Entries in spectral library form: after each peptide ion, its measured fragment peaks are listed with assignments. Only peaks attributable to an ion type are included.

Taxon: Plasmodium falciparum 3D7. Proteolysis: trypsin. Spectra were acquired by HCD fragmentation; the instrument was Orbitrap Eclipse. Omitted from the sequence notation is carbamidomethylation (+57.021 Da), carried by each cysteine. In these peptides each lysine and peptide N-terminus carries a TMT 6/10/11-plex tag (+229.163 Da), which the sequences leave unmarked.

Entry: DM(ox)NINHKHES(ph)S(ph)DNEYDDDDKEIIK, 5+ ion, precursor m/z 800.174
110.071	27	imm(H)
136.076	10	imm(Y)
230.170	100	whole tag
317.202	12	a1+
345.197	13	b1+
376.276	47	y1+
489.360	27	y2+
542.278	13	b3-CH4SO+
544.876	36	y5++
602.389	15	y6++
602.444	13	y3+
606.275	10	b3+
659.903	14	y7++
717.417	17	y8++
731.486	8	y4+
769.404	13	b5-CH4SO+
774.929	21	y9++
775.431	23	y9++ 13C
833.402	8	b5+
856.461	19	y10++
856.962	23	y10++ 13C
Confidence in the match: 90%

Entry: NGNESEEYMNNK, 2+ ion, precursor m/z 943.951
136.076	6	imm(Y)
230.170	100	whole tag
316.218	6	a1+
344.213	11	b1+
376.276	17	y1+
401.235	5	b2+
473.293	3	y2-NH3+
487.283	3	a3+
490.319	7	y2+
515.278	7	b3+
604.362	5	y3+
616.325	5	a4+
644.320	7	b4+
731.352	3	b5+
735.404	3	y4+
832.400	6	a6+
860.396	7	b6+
898.466	3	y5+
961.443	8	a7+
989.439	10	b7+
1124.509	4	a8+
1152.502	4	b8+
1283.543	2	b9+
Confidence in the match: 99%